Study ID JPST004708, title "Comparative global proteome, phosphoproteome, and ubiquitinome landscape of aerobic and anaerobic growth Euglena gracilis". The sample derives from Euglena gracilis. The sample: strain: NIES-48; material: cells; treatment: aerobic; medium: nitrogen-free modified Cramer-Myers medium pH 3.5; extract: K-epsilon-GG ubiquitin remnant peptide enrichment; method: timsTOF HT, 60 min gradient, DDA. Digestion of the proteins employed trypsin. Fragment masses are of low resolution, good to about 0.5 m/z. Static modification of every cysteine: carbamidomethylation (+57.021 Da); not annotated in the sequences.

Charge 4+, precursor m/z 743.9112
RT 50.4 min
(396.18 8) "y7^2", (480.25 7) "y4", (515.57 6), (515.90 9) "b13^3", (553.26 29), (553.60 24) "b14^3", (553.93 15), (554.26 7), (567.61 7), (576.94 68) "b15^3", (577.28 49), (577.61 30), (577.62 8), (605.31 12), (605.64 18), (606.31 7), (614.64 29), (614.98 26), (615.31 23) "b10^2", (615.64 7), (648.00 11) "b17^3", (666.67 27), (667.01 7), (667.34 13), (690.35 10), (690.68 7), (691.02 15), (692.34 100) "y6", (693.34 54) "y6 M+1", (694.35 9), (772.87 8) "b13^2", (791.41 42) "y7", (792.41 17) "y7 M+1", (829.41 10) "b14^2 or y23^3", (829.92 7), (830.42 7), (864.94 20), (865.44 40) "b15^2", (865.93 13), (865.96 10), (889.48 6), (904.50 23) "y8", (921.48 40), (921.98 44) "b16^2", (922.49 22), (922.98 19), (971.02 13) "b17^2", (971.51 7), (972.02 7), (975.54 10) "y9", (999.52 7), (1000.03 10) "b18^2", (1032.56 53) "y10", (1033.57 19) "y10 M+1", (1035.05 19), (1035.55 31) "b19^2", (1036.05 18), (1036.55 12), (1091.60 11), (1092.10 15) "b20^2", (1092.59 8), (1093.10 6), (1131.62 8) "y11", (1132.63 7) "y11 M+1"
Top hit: M(+15.99)RIAEVYHGRLAMLAIVGALVPDYLGK 0.60; MRIAEVYHGRLAM(+15.99)LAIVGALVPDYLGK 0.30
Same sequence; the site is what is uncertain.
Measured neutral mass: 2971.616 Da